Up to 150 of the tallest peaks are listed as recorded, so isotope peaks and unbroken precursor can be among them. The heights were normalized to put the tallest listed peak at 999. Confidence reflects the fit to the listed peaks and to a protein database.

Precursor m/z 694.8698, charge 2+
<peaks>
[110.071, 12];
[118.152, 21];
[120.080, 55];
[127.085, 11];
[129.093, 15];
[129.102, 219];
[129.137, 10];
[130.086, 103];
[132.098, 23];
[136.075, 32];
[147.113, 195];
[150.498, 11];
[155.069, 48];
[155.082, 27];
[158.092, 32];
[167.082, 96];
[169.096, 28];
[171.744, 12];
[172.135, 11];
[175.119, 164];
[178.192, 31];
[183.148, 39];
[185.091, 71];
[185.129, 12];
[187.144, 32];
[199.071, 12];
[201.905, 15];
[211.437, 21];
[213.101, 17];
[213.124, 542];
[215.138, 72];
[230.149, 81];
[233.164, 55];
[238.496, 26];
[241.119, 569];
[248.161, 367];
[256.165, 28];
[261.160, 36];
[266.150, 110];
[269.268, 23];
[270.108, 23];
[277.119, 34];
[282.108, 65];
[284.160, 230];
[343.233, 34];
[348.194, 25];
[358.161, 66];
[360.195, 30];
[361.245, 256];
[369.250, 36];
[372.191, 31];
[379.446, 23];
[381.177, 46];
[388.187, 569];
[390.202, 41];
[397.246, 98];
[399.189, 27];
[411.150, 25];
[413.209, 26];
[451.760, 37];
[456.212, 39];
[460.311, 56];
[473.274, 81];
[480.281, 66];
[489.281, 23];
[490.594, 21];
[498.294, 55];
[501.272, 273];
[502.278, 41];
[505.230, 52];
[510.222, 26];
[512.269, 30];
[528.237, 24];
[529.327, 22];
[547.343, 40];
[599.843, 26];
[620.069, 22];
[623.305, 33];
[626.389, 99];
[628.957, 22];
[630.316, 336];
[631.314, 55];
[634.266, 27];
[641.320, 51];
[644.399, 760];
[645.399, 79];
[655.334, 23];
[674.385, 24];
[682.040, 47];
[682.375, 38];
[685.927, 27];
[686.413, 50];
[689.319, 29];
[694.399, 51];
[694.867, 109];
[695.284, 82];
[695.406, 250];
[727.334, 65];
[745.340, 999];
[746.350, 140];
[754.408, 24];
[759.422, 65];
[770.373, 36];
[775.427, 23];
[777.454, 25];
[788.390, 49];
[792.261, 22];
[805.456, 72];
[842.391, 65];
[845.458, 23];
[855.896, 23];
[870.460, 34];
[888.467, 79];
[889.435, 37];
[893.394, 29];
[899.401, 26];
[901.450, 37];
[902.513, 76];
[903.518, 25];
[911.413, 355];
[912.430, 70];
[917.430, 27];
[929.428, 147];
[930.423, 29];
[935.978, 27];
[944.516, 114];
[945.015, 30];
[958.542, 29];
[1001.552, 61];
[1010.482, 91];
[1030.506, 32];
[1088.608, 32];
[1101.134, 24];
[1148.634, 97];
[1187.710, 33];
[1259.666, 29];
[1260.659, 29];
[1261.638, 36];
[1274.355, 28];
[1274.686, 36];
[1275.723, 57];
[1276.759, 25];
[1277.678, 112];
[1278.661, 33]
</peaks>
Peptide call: PE[Methyl]FLEDPSVLTK
Estimated probability: 0.75
Competing matches: none found
Observed mass: 1387.725 Da
Fragment assignments: y1+ (147.113), y2+ (248.161), y3+ (361.245), y4+ (460.311), y5+ (547.343), y6+ (644.399), y7+ (759.422), y8+ (888.467), y9+ (1001.552), b2+ (241.119), b3+ (388.187), b4+ (501.272), b5+ (630.316), b6+ (745.340), b7+ (842.391), b8+ (929.428), y1-H2O+ (129.102), y1-NH3+ (130.086), y2-H2O+ (230.149), y3-H2O+ (343.233), y6-H2O+ (626.389), y8-H2O+ (870.460), b6-H2O+ (727.334), b8-H2O+ (911.413), b9-H2O+ (1010.482), a2+ (213.124), a3+ (360.195), a4+ (473.274), parent++ (694.867), PS-H2O internal (167.082), PS internal (185.091), LT-CO internal (187.144), LT internal (215.138), FL-CO internal (233.164), FL internal (261.160), PSV-H2O internal (266.150), PSV internal (284.160), LED internal (358.161), FLE-H2O internal (372.191), FLE internal (390.202), PSVL internal (397.246), DPSV internal (399.189), PSVLT internal (498.294), FLED internal (505.230), F immonium (120.080), b4+ isotope (502.278), b5+ isotope (631.314), y6+ isotope (645.399), b6+ isotope (746.350), b8+ isotope (930.423)

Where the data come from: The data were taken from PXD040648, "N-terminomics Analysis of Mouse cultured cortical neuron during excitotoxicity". The sample was obtained from Mus musculus. The study asks which neuronal proteins are proteolytically processed during glutamate-induced excitotoxicity, using N-terminomics (TAILS) on cultured mouse cortical neurons. Untreated neurons and neurons treated with 100 µM glutamate, with or without 20 µM calpeptin, for 30 or 240 min were differentially dimethyl-labelled and combined 1:1, in three biological replicates. These runs appear to be fractions of a calpeptin plus glutamate, 240 min, replicate 3 mix. Sample conditions: strain: C57BL/6; material: primary cortical neurons (embryonic, 7 days in vitro); medium: neurobasal medium with B27; extract: N-terminal peptide enrichment (TAILS); fraction: fraction 1. The peptides come from proteins digested with trypsin. Instrument = LTQ Orbitrap; fragmentation = HCD.